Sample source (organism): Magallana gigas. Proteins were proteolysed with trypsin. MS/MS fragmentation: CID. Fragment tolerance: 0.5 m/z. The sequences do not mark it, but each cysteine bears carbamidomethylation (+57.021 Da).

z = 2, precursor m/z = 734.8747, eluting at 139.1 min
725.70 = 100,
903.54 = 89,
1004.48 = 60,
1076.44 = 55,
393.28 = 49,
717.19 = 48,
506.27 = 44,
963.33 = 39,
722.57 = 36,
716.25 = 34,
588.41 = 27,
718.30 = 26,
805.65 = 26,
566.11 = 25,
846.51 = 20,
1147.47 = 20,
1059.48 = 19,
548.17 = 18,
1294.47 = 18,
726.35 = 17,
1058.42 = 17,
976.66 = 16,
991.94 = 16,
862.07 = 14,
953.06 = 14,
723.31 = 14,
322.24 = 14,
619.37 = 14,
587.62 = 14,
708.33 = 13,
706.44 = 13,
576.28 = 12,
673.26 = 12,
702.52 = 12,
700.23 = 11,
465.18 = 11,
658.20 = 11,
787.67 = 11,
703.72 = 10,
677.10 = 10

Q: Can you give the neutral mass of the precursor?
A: M = (m/z − 1.00728) × 2 = 1467.735 Da.

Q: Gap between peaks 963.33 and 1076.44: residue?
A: They sit 113.11 apart, and that matches leucine or isoleucine (L/I) (residue mass 113.08).

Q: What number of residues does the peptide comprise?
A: A total of 13 residues.

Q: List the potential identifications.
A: DSDFTGINIIAFR
Match confidence: very high

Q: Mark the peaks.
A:
322.24,y2
393.28,y3
465.18,b4
506.27,y4
548.17,b5-H2O
566.11,b5
576.28,y10(2+)
619.37,y5
725.70,precursor-H2O(2+)
846.51,y7
903.54,y8
963.33,b9
1004.48,y9
1058.42,b10-H2O
1059.48,b10-NH3
1076.44,b10
1147.47,b11
1294.47,b12